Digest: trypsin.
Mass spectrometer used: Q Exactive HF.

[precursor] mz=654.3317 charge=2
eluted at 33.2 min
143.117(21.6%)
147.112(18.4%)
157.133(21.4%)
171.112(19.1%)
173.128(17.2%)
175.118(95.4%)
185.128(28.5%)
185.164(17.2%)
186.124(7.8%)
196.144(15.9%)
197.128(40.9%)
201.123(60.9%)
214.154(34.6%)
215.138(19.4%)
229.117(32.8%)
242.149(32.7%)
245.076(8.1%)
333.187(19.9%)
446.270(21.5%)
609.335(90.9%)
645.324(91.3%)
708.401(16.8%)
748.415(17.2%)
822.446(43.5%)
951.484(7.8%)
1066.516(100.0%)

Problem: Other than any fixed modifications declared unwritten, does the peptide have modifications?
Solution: Modifications to report: none.

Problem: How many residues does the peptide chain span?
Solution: Length: 11 residues.

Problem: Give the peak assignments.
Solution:
y1 +R	175.118
y3 +AS	333.187
y4 +L	446.270
y5 +Y	609.335
y6 +V	708.401
y7 +N	822.446
y8 +E	951.484
y9 +D	1066.516
b2 +QL	242.149
a2	214.154
parent-18^2+	645.324
int. LA-28	157.133
int. LA	185.128
int. LD-28	201.123
int. LD	229.117
int. DE	245.076

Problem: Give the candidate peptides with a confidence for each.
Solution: QLDENVYLASR
Estimated probability: 99%

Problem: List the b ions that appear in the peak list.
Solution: b2.

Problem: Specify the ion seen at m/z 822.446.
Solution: The m/z 822.446 peak is y7, meaning the last 7 residues (NVYLASR), charge 1+.